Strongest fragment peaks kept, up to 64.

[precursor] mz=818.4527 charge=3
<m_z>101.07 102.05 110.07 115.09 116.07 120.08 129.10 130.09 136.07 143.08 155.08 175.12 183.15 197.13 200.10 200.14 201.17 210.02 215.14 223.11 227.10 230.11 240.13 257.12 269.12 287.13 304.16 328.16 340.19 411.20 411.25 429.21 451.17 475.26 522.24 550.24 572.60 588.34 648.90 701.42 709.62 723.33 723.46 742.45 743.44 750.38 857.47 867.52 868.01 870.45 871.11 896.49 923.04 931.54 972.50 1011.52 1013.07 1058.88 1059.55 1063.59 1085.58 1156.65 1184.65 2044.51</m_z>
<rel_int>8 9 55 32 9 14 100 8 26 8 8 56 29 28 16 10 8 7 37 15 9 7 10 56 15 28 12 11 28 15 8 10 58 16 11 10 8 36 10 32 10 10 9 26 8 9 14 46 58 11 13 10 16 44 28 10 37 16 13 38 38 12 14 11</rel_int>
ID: [+43.0058]-VGGATYQVPIEVKPGRANTLALR
Confidence: uncertain
Measured neutral mass: 2452.336 Da
Fragment annotation: {"175.12": "y1", "867.52": "y16²⁺", "931.54": "y17²⁺", "1013.07": "y18²⁺", "1063.59": "y19²⁺", "143.08": "b1", "200.10": "b2", "257.12": "b3", "328.16": "b4", "429.21": "b5", "923.04": "y17-NH3²⁺", "411.20": "b5-H2O", "1011.52": "b10-H2O", "115.09": "a1", "230.11": "GAT internal", "269.12": "ANT-H2O internal", "287.13": "ANT internal", "340.19": "PIE internal", "101.07": "immonium Q", "102.05": "immonium E", "136.07": "immonium Y"}

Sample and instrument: Sample from Streptomyces coelicolor A3(2). Experimental condition: strain: A3(2); material: 70S ribosome fraction; genotype: wblC deletion mutant; treatment: tetracycline; dose: 0.25 µg/ml; time: 2 h. The peptides result from digestion with trypsin. Run on Q Exactive, fragmented with HCD.